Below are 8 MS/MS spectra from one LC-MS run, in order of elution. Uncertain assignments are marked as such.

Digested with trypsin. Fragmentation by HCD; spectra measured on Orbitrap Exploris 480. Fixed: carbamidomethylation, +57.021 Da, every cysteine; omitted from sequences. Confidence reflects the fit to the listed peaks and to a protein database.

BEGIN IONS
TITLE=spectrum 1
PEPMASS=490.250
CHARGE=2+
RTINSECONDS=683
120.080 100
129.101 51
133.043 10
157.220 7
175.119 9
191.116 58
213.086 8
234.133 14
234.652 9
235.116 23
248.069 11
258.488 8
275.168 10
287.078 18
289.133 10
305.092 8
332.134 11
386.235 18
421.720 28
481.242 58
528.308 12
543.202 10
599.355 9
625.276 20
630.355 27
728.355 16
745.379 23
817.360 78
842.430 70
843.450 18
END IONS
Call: not identified
Neutral mass: 978.485 Da

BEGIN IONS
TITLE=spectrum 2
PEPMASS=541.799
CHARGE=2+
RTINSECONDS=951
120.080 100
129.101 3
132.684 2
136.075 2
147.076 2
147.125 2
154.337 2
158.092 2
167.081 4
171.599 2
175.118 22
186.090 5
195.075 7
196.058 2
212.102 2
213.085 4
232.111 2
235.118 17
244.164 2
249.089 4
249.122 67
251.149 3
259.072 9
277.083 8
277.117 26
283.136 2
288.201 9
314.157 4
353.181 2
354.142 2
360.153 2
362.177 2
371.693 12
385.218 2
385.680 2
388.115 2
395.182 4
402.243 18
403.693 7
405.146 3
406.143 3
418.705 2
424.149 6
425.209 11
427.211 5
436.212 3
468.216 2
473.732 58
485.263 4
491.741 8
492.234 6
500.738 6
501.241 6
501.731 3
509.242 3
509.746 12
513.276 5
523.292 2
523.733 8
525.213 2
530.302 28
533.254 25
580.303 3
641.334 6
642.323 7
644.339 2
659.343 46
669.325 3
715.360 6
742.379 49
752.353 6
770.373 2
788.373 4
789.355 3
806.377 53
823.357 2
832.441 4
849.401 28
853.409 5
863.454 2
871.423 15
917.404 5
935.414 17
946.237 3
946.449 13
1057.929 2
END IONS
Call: none found
Neutral mass: 1081.583 Da

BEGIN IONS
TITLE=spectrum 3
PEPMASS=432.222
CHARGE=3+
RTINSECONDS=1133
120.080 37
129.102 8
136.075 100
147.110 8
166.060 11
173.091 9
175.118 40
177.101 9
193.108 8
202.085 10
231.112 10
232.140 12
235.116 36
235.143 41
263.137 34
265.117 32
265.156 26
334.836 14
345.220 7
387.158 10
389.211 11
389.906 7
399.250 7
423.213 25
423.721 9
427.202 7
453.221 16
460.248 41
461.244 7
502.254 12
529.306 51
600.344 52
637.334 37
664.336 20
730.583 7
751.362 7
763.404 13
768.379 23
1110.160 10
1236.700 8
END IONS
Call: unassigned
Neutral mass: 1293.644 Da

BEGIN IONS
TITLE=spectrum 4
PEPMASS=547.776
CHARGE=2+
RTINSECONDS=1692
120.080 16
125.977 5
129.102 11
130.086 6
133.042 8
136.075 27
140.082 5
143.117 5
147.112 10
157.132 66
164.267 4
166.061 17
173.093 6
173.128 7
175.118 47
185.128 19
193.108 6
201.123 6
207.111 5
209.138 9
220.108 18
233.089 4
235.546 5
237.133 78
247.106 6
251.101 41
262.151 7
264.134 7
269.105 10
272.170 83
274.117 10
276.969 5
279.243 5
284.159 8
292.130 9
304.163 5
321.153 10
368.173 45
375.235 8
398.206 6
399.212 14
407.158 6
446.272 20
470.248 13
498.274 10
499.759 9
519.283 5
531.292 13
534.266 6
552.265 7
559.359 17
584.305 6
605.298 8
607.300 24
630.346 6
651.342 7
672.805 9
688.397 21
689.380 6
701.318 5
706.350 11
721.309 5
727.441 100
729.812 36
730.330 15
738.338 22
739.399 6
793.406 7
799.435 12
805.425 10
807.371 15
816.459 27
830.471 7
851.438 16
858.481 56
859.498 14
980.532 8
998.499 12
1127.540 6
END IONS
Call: DYQELALSR
Match confidence: confident, 98%
Close rivals: none found
Neutral mass: 1093.537 Da | Stretches of unproven order: D1-Y2
Assigned peaks: 175.12 (y1); 262.15 (y2); 375.24 (y3); 446.27 (y4); 559.36 (y5); 688.40 (y6); 816.46 (y7); 407.16 (b3); 799.44 (y7-NH3); 251.10 (a2); 136.08 (immonium Y)

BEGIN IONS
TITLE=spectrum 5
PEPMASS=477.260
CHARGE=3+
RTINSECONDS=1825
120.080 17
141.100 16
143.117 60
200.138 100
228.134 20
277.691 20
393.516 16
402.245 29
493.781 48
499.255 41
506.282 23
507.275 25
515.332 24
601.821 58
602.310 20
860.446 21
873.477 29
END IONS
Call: NITDIDDKIINR
Match confidence: probable, 90%
Close rivals: none found
Neutral mass: 1428.758 Da | Stretches of unproven order: N1-I2, T3-D4, D6-K8, I10-R12
Assigned peaks: 402.25 (y3); 515.33 (y4); 873.48 (y7); 493.78 (y8++); 601.82 (y10++); 228.13 (b2); 200.14 (a2)

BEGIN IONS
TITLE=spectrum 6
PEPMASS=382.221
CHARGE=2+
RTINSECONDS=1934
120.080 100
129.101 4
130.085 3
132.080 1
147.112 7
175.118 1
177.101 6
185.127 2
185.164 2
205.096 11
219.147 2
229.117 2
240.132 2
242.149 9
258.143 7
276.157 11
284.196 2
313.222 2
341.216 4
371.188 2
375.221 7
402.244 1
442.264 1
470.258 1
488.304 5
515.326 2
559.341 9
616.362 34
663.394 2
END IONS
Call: FGALDIK
Match confidence: likely, 75%
Close rivals: FGGLLEK (unlikely, 10%)
The evidence is split between these peptides.
Neutral mass: 762.427 Da
Assigned peaks under the best match: 147.11 (y1); 375.22 (y3); 488.30 (y4); 559.34 (y5); 616.36 (y6); 205.10 (b2); 129.10 (y1-H2O); 130.09 (y1-NH3); 177.10 (a2); 185.13 (int AL); 229.12 (int LD); 242.15 (int GAL); 120.08 (immonium F)

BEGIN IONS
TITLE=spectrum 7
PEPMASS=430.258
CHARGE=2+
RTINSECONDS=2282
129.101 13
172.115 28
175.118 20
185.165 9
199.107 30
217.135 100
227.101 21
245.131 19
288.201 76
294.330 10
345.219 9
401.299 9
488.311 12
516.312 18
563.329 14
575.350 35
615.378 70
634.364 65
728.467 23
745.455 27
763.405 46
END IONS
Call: MIVLDIR
Match confidence: probable, 90%
Close rivals: none found
Neutral mass: 858.501 Da | Stretches of unproven order: L4-D5
Assigned peaks: 175.12 (y1); 288.20 (y2); 516.31 (y4); 615.38 (y5); 728.47 (y6); 245.13 (b2); 217.14 (a2)

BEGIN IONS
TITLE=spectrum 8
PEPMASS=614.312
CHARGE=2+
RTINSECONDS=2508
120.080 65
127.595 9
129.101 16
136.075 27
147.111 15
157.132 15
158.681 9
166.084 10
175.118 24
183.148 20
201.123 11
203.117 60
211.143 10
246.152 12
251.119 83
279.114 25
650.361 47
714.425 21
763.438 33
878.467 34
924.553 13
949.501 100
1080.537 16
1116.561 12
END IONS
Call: FMADIYQLAR
Match confidence: confident, 99%
Close rivals: none found
Neutral mass: 1226.609 Da | Stretches of unproven order: Y6-L8
Assigned peaks: 175.12 (y1); 246.15 (y2); 650.36 (y5); 763.44 (y6); 878.47 (y7); 949.50 (y8); 1080.54 (y9); 279.11 (b2); 251.12 (a2); 120.08 (immonium F); 136.08 (immonium Y)